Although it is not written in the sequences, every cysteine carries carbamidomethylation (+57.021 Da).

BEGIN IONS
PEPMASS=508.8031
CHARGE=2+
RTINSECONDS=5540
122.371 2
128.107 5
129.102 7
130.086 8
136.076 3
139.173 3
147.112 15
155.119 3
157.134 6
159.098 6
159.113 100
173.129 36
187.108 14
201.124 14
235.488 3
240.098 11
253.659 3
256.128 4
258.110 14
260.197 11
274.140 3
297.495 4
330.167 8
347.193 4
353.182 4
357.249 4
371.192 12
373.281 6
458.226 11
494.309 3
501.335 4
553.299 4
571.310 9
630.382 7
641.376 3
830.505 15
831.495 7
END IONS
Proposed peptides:
#1 SVSLEQLIK, 0.99
Mods: none | Elemental formula: C45H81N11O15 | Monoisotopic mass: 1015.5914 Da | Cleavages seen: 7 of 8 | Protein: Probable aminohydrolase (PMI3674, B4EXM4) | Residues: 2-10 | Precursor neutral mass: 1015.592 Da | Residues whose order the peaks leave open: S1-V2
What each peak is:
129.102: y1-H2O
130.086: y1-NH3
147.112: y1
159.113: a2
173.129: internal-SL-CO
187.108: b2
201.124: internal-SL
240.098: internal-EQ-H2O
256.128: b3-H2O
258.110: internal-EQ
260.197: y2
274.140: b3
330.167: internal-SLE
353.182: internal-LEQ-H2O
371.192: internal-LEQ
373.281: y3
458.226: internal-SLEQ
501.335: y4
630.382: y5
830.505: y7

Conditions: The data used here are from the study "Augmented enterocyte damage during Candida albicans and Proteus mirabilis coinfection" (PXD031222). Organisms in this study: Candida albicans and Proteus mirabilis HI4320. Proteolytic enzyme: trypsin. MS instrument: Q Exactive HF.